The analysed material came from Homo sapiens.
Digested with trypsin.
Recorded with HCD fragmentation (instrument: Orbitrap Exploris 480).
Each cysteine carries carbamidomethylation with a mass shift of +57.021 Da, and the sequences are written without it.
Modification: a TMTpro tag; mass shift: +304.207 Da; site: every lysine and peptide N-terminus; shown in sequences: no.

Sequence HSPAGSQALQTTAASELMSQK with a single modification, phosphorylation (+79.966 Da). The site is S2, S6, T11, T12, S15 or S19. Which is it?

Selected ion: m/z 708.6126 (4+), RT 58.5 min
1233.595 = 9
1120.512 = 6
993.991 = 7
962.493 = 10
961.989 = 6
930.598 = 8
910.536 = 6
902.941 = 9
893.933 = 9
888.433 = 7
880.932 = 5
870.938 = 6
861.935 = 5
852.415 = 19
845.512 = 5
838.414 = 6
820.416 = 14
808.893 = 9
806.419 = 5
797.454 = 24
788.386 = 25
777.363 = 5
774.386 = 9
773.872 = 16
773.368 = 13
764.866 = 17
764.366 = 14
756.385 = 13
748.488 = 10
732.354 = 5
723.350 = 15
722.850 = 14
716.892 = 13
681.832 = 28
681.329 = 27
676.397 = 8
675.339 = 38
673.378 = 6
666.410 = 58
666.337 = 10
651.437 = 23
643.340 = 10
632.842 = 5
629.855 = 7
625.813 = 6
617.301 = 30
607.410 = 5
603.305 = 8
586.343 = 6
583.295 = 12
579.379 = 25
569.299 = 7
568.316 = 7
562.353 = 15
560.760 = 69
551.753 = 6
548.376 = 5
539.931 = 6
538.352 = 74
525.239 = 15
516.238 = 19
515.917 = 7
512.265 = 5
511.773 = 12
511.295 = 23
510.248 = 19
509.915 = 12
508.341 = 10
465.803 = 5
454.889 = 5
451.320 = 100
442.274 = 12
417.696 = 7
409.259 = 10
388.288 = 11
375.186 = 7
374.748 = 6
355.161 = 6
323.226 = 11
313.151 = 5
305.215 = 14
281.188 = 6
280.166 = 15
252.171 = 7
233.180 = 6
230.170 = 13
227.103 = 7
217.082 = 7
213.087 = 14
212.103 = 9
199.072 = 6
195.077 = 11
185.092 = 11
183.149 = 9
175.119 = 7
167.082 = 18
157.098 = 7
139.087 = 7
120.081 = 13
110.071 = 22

Localization to S2 is in line with b5(2+) at 417.696 and b4 at 777.363; localization to S6 is not. b8(2+) at 560.760, b9(2+) at 617.301 and b10(2+) at 681.329: consistent with S2, not with T11. ion(s): b8(2+) at 560.760, b9(2+) at 617.301 and b10(2+) at 681.329 | fits: S2 | does not fit: T12. Modified at S2: HS(+79.97)PAGSQALQTTAASELMSQK.

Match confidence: high
Assignments: y1 = 451.320, b8(2+) = 560.760, y3 = 666.410, b9(2+) = 617.301, b10(2+) M+1 = 681.832, b10(2+) = 681.329, y2 = 579.379, y4 = 797.454, b2-H3PO4 = 511.295, Imm-H = 110.071, b7-H2O(2+) = 516.238, b12-NH3(2+) = 773.872, b7(2+) = 525.239, y2-NH3 = 562.353, b11-H2O(2+) M+1 = 723.350, whole tag = 305.215, b11-H2O(2+) = 722.850, b12-H2O(2+) = 773.368, b8-H3PO4(2+) = 511.773, b1 = 442.274, b13-H2O(2+) = 808.893, b9 = 1233.595, b9-H3PO4(2+) = 568.316, b5(2+) = 417.696, internal SE = 217.082, b8-H2O(2+) = 551.753, b8 = 1120.512, internal SE-H2O = 199.072, y5 = 910.536, b4 = 777.363, internal PAGS = 313.151